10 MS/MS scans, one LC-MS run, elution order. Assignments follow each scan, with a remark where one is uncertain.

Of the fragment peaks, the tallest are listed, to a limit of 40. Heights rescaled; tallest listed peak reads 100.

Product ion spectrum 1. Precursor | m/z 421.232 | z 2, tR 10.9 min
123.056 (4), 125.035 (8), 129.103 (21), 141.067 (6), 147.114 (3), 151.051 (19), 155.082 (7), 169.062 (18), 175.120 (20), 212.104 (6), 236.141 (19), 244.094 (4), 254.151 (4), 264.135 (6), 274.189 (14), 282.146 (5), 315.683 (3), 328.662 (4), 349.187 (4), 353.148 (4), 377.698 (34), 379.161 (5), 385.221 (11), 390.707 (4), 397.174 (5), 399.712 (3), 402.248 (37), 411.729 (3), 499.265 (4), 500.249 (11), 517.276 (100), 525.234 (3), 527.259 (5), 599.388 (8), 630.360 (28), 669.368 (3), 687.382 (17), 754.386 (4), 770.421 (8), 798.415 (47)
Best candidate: EVNPQVR (confidence 25%)
Ions assigned: {"402.25": "y3", "175.12": "y1", "274.19": "y2", "385.22": "y3-NH3"}

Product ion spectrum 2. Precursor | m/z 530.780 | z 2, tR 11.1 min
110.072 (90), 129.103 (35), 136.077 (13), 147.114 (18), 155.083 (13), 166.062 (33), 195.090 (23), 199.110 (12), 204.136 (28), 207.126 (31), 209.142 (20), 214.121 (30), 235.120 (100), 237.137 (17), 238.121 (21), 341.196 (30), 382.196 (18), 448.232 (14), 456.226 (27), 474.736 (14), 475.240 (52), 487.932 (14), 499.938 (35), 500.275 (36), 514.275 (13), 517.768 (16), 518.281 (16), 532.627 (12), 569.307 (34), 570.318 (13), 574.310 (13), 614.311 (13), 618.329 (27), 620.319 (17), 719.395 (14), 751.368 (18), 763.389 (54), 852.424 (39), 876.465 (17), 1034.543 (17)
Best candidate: no confident match

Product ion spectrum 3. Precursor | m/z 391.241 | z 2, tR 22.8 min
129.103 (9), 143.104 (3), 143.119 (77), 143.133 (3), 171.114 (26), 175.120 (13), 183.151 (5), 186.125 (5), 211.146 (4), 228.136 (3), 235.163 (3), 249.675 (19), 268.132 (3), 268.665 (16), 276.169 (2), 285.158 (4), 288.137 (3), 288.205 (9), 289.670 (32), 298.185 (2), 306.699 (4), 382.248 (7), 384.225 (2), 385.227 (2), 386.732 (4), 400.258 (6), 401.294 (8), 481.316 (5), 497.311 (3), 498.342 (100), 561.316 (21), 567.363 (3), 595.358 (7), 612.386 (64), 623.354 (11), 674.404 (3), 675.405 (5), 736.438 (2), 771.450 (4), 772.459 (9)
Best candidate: unknown

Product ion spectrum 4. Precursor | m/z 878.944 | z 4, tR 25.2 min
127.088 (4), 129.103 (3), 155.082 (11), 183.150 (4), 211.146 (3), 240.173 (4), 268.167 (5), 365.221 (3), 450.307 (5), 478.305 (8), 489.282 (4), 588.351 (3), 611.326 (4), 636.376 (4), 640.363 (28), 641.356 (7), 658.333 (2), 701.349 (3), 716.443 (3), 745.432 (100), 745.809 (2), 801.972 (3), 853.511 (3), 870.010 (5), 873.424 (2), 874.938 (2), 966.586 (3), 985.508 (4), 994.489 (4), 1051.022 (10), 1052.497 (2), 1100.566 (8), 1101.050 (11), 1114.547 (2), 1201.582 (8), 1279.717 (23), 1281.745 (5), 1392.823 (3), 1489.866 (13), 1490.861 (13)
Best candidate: not identified

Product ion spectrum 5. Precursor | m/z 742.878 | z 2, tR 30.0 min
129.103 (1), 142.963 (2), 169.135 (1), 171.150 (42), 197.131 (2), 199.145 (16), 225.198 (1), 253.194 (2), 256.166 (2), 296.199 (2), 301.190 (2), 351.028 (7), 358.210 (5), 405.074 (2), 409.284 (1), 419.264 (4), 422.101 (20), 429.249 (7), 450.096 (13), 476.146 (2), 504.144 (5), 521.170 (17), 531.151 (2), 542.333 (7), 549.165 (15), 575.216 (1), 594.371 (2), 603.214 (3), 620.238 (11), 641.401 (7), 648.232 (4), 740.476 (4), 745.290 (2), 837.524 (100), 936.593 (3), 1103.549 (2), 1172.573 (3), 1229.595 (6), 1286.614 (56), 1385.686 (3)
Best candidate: APVVIDEGAEEMPK (confidence 60%)
Ions assigned: {"129.10": "y1-H2O"}

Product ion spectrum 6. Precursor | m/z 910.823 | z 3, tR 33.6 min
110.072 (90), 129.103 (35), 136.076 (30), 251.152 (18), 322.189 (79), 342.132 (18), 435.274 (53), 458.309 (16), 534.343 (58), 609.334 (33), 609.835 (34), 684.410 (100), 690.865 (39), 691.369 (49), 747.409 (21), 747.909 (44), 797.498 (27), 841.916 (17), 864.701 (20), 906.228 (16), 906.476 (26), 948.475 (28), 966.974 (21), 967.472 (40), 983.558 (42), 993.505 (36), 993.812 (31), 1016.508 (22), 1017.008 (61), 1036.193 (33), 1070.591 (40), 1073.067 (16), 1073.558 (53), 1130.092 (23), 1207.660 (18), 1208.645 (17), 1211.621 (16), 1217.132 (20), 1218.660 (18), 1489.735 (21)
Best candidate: no confident match
Seems to contain ions of: LAHLVKPEDVDYLIVNHVEMDHSGELPELVAR (4+), giving b3 322.19, b4 435.27, y4 458.31, b5 534.34, y9 983.56, y10 1070.59

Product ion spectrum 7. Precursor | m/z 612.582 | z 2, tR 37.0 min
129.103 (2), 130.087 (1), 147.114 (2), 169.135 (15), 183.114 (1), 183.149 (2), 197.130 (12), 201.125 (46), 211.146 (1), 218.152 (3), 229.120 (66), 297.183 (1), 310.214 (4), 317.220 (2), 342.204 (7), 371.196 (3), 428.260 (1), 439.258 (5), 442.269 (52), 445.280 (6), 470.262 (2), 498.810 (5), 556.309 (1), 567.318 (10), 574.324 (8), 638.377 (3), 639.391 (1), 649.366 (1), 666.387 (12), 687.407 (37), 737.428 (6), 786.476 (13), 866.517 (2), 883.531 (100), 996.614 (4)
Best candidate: no peptide assigned
Seems to contain ions of: DLLPVLEQVAK (2+), giving y1 147.11, y2 218.15, b2 229.12, y3 317.22, b3 342.20, b4 439.26, y4 445.28, y6 687.41, y7 786.48, y8 883.53, y9 996.61

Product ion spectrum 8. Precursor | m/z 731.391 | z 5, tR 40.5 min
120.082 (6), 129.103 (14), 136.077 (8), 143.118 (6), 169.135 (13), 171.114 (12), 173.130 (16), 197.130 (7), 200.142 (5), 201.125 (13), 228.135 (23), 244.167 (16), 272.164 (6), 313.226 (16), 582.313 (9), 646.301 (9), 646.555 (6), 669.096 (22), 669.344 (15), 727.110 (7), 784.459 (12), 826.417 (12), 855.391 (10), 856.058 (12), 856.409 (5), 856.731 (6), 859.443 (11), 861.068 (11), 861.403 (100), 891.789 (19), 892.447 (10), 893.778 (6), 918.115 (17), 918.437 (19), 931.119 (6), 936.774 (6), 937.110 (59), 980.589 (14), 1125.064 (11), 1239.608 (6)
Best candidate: no confident match

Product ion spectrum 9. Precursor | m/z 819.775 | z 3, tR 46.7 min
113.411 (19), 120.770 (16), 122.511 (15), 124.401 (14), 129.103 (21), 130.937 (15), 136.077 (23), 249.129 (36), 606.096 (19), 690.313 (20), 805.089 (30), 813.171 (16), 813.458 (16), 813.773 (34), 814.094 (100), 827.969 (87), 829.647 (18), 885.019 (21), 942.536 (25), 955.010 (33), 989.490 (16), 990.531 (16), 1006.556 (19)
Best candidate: no reliable match

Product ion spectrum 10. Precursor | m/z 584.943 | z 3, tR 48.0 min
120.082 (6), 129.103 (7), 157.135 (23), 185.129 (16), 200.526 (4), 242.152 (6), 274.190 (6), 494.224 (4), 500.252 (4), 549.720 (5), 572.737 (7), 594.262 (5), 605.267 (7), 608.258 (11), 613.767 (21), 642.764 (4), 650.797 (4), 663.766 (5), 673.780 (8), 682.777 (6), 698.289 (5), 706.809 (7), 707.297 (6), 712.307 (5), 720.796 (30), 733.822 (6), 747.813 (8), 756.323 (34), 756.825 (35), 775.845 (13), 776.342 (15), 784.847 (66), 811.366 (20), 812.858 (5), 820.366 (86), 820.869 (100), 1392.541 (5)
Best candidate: none found

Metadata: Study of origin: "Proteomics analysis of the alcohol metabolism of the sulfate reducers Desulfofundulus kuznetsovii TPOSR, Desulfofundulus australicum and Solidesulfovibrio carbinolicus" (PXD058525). The digestion used trypsin. Recorded with HCD fragmentation (instrument: Orbitrap Exploris 480).